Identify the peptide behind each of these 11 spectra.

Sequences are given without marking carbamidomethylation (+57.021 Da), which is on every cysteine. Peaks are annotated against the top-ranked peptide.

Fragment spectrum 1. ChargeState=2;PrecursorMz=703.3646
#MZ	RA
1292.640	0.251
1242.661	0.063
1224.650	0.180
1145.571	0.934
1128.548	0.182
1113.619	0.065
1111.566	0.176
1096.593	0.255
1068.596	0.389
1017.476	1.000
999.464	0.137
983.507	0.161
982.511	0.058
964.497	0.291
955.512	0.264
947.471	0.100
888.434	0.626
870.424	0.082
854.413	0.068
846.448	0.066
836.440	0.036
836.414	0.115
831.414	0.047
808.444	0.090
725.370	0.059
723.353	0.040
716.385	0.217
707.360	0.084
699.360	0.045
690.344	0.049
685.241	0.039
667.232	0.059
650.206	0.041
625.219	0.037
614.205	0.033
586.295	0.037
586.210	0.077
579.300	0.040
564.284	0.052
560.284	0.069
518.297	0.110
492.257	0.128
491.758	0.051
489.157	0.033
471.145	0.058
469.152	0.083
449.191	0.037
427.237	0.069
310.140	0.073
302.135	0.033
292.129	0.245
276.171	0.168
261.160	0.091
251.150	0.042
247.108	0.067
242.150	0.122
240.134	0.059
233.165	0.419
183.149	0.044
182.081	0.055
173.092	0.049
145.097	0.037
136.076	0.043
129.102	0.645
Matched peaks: 182.081 [y1] | 310.140 [y2] | 560.284 [y4] | 716.385 [y5] | 831.414 [y6] | 888.434 [y7] | 1017.476 [y8] | 1145.571 [y9] | 1292.640 [y10] | 261.160 [b2] | 518.297 [b4] | 690.344 [b6] | 846.448 [b7] | 983.507 [b8] | 492.257 [b8(2+)] | 1096.593 [b9] | 1224.650 [b10] | 292.129 [y2-H2O] | 699.360 [y5-NH3] | 870.424 [y7-H2O] | 999.464 [y8-H2O] | 1128.548 [y9-NH3] | 564.284 [y9-H2O(2+)] | 233.165 [a2] | 955.512 [a8] | 1068.596 [a9] | 242.150 [internal LQ] | 251.150 [internal HL] | 276.171 [internal FK] | 136.076 [Y immonium]
Leading candidate: LFKEGDRHLQY (prob. 0.99)

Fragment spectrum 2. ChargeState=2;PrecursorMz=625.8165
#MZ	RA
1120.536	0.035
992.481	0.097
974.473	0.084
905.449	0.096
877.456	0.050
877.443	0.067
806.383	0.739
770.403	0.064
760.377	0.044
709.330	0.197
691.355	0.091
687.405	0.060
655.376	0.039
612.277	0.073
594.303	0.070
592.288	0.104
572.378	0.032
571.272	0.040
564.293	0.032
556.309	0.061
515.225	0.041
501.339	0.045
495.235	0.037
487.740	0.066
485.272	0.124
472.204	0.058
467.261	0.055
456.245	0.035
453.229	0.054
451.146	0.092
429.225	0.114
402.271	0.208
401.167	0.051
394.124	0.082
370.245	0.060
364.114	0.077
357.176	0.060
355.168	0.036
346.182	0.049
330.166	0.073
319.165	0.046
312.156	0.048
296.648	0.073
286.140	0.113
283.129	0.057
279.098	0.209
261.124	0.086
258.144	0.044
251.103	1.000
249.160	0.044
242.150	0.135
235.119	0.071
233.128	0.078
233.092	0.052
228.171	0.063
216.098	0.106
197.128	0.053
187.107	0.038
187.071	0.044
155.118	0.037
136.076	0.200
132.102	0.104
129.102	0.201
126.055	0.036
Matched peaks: 132.102 [y1] | 402.271 [y4] | 501.339 [y5] | 572.378 [y6] | 687.405 [y7] | 279.098 [b2] | 394.124 [b3] | 451.146 [b4] | 251.103 [a2] | 286.140 [internal DGI] | 357.176 [internal GIDA] | 370.245 [internal AVKA] | 401.167 [internal DGID] | 136.076 [Y immonium]
Leading candidate: DYDGIDAVKAAL (prob. 0.99)

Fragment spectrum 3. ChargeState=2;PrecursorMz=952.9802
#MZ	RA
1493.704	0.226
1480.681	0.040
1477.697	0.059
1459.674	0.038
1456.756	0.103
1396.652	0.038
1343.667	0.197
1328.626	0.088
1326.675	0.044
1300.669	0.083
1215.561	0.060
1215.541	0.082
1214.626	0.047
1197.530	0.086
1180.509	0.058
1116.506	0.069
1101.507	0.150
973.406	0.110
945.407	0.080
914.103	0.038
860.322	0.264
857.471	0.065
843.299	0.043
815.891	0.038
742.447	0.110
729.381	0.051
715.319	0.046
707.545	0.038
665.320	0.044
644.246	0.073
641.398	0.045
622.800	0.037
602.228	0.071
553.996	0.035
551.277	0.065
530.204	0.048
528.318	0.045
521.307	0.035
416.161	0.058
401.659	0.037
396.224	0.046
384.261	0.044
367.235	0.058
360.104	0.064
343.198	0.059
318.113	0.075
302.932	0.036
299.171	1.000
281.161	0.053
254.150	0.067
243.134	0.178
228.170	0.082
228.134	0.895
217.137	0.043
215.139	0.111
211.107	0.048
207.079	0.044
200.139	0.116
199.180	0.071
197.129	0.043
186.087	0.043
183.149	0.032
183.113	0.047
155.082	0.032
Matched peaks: 521.307 [y4] | 1396.652 [y12] | 1493.704 [y13] | 228.134 [b2] | 299.171 [b3] | 211.107 [b2-NH3] | 281.161 [b3-H2O] | 200.139 [a2] | 396.224 [internal NALP] | 416.161 [internal PGTC] | 530.204 [internal PGTCN] | 644.246 [internal PGTCNN]
Leading candidate: INALPGTCNNTDLKNIF (prob. 0.90)

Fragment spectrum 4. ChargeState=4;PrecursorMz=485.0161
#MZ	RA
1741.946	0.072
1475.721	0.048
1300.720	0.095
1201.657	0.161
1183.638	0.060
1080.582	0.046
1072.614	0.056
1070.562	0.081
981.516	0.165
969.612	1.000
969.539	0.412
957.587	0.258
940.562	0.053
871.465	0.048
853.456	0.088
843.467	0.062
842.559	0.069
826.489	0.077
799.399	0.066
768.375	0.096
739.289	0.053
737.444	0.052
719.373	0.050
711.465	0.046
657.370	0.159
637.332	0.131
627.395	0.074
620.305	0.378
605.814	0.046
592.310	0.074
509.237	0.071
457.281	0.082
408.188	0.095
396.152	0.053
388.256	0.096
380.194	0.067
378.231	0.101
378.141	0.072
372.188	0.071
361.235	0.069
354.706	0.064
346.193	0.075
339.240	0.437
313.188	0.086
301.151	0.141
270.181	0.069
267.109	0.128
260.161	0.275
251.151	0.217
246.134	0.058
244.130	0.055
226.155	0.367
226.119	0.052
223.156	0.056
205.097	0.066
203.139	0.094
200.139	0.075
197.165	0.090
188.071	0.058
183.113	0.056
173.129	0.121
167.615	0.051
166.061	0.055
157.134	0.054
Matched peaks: 203.139 [y2] | 842.559 [y7] | 957.587 [y8] | 1072.614 [y9] | 1201.657 [y10] | 1300.720 [y11] | 637.332 [b5] | 313.188 [y3-H2O] | 940.562 [y8-NH3] | 1183.638 [y10-H2O] | 361.235 [b3-H2O] | 620.305 [b5-NH3] | 719.373 [b6-NH3]
Leading candidate: KLHEEVEDDRKVKQAL (prob. 0.90)

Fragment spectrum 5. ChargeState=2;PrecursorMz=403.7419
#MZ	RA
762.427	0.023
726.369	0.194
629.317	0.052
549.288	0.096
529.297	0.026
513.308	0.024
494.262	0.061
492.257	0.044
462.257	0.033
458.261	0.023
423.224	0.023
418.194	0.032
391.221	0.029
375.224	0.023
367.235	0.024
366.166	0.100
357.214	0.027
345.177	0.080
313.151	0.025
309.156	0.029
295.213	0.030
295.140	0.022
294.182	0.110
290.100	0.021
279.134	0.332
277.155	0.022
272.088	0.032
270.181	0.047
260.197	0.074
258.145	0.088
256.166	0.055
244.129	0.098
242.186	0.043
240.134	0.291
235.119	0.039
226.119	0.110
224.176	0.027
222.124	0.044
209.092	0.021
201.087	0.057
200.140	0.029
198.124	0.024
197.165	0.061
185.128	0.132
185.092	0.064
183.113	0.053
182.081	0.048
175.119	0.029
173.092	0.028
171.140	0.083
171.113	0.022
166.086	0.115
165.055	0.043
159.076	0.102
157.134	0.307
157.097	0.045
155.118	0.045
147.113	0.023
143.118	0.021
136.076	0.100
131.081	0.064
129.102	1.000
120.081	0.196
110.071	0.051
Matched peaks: 166.086 [y1] | 294.182 [y2] | 423.224 [y3] | 494.262 [y4] | 200.140 [b2] | 513.308 [b5] | 277.155 [y2-NH3] | 183.113 [b2-NH3] | 295.213 [b3-H2O] | 367.235 [b4-NH3] | 120.081 [F immonium]
Leading candidate: KAIAEKF (prob. 0.90)

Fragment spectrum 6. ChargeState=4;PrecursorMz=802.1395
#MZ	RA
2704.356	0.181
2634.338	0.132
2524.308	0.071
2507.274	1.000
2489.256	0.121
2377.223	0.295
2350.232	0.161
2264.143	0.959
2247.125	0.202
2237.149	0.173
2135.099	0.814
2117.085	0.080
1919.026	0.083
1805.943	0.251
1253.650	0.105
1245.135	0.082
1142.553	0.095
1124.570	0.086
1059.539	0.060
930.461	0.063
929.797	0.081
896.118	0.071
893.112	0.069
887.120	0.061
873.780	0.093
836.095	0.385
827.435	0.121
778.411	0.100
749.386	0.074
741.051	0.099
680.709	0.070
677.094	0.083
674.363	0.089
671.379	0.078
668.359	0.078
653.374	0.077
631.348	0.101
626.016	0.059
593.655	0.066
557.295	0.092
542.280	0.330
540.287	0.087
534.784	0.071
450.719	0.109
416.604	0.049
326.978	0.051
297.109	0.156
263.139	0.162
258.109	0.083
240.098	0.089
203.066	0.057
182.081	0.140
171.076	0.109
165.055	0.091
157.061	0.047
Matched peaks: 182.081 [y1] | 297.109 [y2] | 542.280 [b5] | 450.719 [b8(2+)] | 1142.553 [b10] | 1805.943 [b15] | 1919.026 [b16] | 2135.099 [b18] | 2264.143 [b19] | 2377.223 [b20] | 1253.650 [b21(2+)] | 836.095 [b21(3+)] | 2634.338 [b22] | 2117.085 [b18-H2O] | 1059.539 [b18-NH3(2+)] | 2247.125 [b19-NH3] | 2489.256 [b21-NH3] | 1245.135 [b21-NH3(2+)] | 2704.356 [b23-NH3] | 203.066 [internal SD] | 240.098 [internal EQ-H2O] | 258.109 [internal EQ]
Leading candidate: RGRGDQTEIEKRIEHITDEIEQSTSDY (prob. 0.90)

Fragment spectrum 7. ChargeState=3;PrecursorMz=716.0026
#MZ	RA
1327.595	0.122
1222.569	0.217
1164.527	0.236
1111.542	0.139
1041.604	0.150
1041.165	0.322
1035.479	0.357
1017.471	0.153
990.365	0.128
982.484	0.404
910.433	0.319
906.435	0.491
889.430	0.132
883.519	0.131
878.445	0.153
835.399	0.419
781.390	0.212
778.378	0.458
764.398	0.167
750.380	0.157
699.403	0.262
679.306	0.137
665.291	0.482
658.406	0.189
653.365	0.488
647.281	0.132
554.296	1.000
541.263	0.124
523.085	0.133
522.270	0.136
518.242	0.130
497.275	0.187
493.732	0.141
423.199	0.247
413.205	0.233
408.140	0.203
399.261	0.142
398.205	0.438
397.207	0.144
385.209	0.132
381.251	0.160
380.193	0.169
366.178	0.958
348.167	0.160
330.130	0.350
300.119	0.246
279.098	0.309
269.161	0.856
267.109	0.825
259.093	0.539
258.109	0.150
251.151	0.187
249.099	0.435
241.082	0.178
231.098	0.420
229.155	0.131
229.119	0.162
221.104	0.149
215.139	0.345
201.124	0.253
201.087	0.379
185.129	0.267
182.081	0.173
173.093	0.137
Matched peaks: 269.161 [y2] | 398.205 [y3] | 497.275 [y4] | 554.296 [y5] | 653.365 [y6] | 982.484 [y9] | 1111.542 [y10] | 267.109 [b2] | 366.178 [b3] | 665.291 [b6] | 778.378 [b7] | 835.399 [b8] | 906.435 [b9] | 1035.479 [b10] | 518.242 [b10(2+)] | 1164.527 [b11] | 251.151 [y2-H2O] | 380.193 [y3-H2O] | 764.398 [y7-H2O] | 1222.569 [y11-H2O] | 249.099 [b2-H2O] | 348.167 [b3-H2O] | 647.281 [b6-H2O] | 1017.471 [b10-H2O] | 750.380 [a7] | 878.445 [a9] | 173.093 [internal AE-CO] | 201.087 [internal AE] | 201.124 [internal DI-CO] | 229.119 [internal DI] | 231.098 [internal EE-CO] | 241.082 [internal EE-H2O] | 258.109 [internal GAE] | 259.093 [internal EE] | 300.119 [internal PSD] | 330.130 [internal AEE] | 385.209 [internal EVGV] | 413.205 [internal PSDI] | 423.199 [internal GVEH] | 541.263 [internal PSDIGA]
Leading candidate: EHVPSDIGAEEAEEVGVEHL (prob. 0.99)

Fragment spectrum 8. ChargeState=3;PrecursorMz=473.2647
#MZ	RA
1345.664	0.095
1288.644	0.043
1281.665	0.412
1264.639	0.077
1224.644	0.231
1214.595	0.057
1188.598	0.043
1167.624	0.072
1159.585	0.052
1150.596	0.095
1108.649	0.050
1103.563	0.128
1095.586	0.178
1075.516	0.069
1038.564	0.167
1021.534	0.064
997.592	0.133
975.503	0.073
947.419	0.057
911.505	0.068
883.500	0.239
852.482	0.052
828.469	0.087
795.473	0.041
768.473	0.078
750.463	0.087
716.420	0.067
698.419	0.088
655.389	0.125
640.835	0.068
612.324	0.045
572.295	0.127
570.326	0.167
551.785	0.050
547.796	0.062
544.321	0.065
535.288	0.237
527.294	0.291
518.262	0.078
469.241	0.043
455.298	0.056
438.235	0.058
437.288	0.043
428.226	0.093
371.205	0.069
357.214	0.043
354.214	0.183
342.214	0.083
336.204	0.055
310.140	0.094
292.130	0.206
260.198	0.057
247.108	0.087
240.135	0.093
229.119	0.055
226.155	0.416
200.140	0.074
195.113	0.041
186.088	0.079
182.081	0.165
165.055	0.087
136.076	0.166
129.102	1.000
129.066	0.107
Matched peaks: 182.081 [y1] | 310.140 [y2] | 438.235 [y3] | 535.288 [y4] | 186.088 [b3] | 371.205 [b5] | 428.226 [b6] | 527.294 [b7] | 655.389 [b8] | 768.473 [b9] | 883.500 [b10] | 1108.649 [b12] | 292.130 [y2-H2O] | 518.262 [y4-NH3] | 750.463 [b9-H2O] | 342.214 [internal KGGV] | 354.214 [internal PKQ] | 357.214 [internal KID] | 469.241 [internal DPKQ] | 136.076 [Y immonium]
Leading candidate: GGAKGGVKIDPKQY (prob. 0.99)

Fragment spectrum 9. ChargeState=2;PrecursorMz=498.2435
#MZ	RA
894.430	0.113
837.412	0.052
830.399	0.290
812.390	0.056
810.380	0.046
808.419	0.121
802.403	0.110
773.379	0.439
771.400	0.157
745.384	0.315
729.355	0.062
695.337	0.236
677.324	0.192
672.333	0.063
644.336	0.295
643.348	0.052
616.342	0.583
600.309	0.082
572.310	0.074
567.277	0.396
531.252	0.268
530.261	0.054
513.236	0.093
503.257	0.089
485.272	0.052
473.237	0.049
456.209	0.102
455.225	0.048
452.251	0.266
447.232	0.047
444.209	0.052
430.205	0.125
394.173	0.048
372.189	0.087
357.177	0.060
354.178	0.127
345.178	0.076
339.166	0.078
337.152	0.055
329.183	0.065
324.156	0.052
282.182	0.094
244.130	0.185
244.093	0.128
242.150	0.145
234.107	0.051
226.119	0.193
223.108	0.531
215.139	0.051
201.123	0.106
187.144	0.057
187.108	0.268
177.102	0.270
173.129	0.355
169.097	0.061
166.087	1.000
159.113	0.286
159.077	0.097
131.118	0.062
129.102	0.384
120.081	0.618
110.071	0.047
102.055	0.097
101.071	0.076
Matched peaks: 166.087 [y1] | 223.108 [y2] | 837.412 [y7] | 894.430 [y8] | 159.077 [b2] | 430.205 [b4] | 531.252 [b5] | 644.336 [b6] | 773.379 [b7] | 830.399 [b8] | 812.390 [b8-H2O] | 503.257 [a5] | 616.342 [a6] | 745.384 [a7] | 802.403 [a8] | 102.055 [E immonium] | 120.081 [F immonium]
Leading candidate: TGDRTIEGF (prob. 0.99)

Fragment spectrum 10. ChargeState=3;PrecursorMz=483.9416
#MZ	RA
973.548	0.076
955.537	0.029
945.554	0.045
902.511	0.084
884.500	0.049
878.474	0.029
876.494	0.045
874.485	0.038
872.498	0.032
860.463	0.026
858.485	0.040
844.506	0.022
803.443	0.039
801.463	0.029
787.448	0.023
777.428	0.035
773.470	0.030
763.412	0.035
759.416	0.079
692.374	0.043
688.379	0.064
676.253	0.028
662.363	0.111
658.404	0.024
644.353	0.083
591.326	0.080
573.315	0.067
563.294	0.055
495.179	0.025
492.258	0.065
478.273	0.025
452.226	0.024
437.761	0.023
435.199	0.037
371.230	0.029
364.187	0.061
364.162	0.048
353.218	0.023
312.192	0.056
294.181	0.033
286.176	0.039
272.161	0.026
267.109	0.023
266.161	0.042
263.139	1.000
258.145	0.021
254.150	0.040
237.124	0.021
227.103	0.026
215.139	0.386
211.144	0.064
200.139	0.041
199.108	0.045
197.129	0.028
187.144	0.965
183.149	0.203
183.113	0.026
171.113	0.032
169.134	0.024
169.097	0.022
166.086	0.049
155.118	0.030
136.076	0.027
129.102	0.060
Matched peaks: 166.086 [y1] | 263.139 [y2] | 364.187 [y3] | 215.139 [b2] | 286.176 [b3] | 777.428 [b7] | 876.494 [b8] | 973.548 [b9] | 197.129 [b2-H2O] | 759.416 [b7-H2O] | 858.485 [b8-H2O] | 955.537 [b9-H2O] | 187.144 [a2] | 945.554 [a9] | 169.097 [internal AP] | 171.113 [internal TP-CO] | 183.149 [internal PI-CO] | 199.108 [internal TP] | 211.144 [internal PI] | 227.103 [internal PE] | 266.161 [internal HK] | 267.109 [internal EH] | 294.181 [internal PIT-H2O] | 312.192 [internal PIT] | 364.162 [internal PEH] | 435.199 [internal APEH] | 492.258 [internal PEHK] | 591.326 [internal PEHKV] | 688.379 [internal PEHKVP]
Leading candidate: TLAPEHKVPITPF (prob. 0.99)

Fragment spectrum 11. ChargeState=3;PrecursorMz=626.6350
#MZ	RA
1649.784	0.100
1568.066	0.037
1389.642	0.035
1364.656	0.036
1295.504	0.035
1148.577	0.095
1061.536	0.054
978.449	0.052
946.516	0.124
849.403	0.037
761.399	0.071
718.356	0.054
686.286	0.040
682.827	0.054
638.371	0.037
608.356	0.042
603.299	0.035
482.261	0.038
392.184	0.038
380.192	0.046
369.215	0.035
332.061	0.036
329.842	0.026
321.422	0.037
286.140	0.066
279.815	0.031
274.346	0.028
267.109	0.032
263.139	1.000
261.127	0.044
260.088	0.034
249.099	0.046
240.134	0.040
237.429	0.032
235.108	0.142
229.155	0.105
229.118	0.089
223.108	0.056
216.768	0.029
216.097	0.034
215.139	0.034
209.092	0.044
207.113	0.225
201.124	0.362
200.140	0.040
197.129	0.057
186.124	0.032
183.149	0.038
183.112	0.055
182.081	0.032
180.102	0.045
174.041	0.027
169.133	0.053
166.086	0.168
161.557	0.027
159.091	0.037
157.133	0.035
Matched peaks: 761.399 [y6] | 946.516 [y8] | 1061.536 [y9] | 1148.577 [y10] | 1364.656 [y12] | 682.827 [y12(2+)] | 1649.784 [y15] | 229.118 [b2] | 286.140 [b3] | 201.124 [a2] | 260.088 [internal SDG]
Leading candidate: DLGDLTDSDGKNMREVL (prob. 0.90)

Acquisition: The sample under study is from Caenorhabditis elegans. Digestion was done with chymotrypsin.